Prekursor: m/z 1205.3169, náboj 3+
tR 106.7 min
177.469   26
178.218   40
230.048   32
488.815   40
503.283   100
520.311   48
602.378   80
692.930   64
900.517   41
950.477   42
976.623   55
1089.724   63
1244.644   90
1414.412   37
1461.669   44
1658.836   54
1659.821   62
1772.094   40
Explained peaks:
ion	m/z
y4	503.283
y8	900.517
y12	1244.644
y16	1658.836
y19++ +GPS	950.477
b9	976.623
b9++	488.815
b10 +I	1089.724
b11++ +N	602.378
b13-NH3++	692.930
ID: RKPVLPALTINPTIAEGPSPTSEGASEANLVDLQK
Confidence: low
Close rivals: none in contention

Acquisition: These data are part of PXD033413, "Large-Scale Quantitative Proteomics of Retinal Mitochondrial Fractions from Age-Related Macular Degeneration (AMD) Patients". The material is from Homo sapiens. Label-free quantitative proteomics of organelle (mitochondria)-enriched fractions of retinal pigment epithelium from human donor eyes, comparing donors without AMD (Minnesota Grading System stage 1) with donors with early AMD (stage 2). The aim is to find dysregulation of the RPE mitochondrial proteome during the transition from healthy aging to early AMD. Experimental condition: material: retinal pigment epithelium, organelle-enriched fraction; clinical group: no AMD (Minnesota Grading System stage 1). Proteins were proteolysed with trypsin. Mass spectrometer: Orbitrap Fusion Lumos.